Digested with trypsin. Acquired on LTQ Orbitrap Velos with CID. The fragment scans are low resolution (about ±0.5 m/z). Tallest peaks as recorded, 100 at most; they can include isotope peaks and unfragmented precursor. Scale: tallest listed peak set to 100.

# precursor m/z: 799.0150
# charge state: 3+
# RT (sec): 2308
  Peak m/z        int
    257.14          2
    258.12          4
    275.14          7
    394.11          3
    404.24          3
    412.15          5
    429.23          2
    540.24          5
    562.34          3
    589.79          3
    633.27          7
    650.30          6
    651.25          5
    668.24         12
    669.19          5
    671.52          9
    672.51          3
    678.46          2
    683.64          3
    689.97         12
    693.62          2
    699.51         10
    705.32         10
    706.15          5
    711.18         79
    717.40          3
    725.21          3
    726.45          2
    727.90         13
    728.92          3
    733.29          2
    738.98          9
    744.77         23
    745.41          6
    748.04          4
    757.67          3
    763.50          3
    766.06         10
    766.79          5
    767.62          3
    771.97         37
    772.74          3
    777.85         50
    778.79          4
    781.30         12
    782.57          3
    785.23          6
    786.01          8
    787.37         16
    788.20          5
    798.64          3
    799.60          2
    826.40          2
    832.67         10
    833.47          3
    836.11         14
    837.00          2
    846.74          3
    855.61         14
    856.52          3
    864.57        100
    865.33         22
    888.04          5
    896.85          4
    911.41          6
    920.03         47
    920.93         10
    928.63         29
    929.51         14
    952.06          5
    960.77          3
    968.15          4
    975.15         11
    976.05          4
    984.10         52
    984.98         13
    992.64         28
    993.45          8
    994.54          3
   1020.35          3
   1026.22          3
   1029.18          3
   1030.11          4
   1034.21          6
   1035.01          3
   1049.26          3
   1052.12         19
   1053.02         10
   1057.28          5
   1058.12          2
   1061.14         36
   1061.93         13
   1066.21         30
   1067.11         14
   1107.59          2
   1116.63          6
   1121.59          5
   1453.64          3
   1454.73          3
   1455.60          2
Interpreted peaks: 275.14 -> y2, 562.34 -> y5, 633.27 -> y6, 589.79 -> y10^2, 671.52 -> y11^2, 1454.73 -> y12, 727.90 -> y12^2, 836.11 -> y14^2, 864.57 -> y15^2, 928.63 -> y16^2, 992.64 -> y17^2, 1066.21 -> y18^2, 711.18 -> y18^3, 744.77 -> y19^3, 412.15 -> b3, 540.24 -> b4, 668.24 -> b5, 725.21 -> b6, 826.40 -> b7, 968.15 -> b16^2, 1061.14 -> b18^2, 257.14 -> y2-H2O, 855.61 -> y15-H2O^2, 394.11 -> b3-H2O, 650.30 -> b5-H2O, 1052.12 -> b18-H2O^2, 669.19 -> b5 iso1, 1455.60 -> y12 iso1
First choice: YTM(ox)QQGTDIYM(ox)FNHATADQK (99%)
Mods: oxidation on M3 and oxidation on M11
Chemical formula: C102H151N27O36S2
Theoretical neutral mass: 2394.0256 Da
Precursor error: -1.0 ppm
Bonds covered: 14 of 19
Observed mass: 2394.023 Da
Order not shown by the fragments: M11-H14, A17-D18, Q19-K20